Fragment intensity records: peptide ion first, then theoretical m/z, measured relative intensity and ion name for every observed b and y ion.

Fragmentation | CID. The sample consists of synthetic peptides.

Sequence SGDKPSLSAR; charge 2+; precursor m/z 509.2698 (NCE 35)
(175.119 10) "y1";
(260.088 20) "b3";
(315.682 20) "y6 2+";
(333.188 20) "y3";
(379.730 170) "y7 2+";
(388.183 30) "b4";
(437.243 40) "y8 2+";
(446.272 10) "y4";
(465.754 30) "y9 2+";
(485.235 20) "b5";
(533.304 40) "y5";
(630.357 999) "y6";
(685.352 20) "b7";
(758.452 20) "y7";
(843.421 20) "b9"

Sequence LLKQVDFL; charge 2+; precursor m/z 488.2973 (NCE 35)
(227.175 190) "b2";
(242.168 10) "b4 2+";
(279.170 200) "y2";
(349.216 30) "b6 2+";
(355.270 30) "b3";
(375.213 50) "y6 2+";
(394.197 100) "y3";
(422.750 999) "b7 2+";
(431.755 60) "y7 2+";
(483.329 20) "b4";
(582.397 270) "b5";
(621.324 60) "y5";
(697.424 280) "b6";
(749.419 699) "y6";
(844.493 360) "b7";
(862.503 70) "y7"

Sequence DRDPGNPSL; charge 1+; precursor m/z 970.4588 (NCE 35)
(272.135 20) "b2";
(316.187 20) "y3";
(387.162 370) "b3";
(541.237 30) "b5";
(584.304 90) "y6";
(655.279 120) "b6";
(699.331 30) "y7";
(839.364 50) "b8";
(855.432 999) "y8"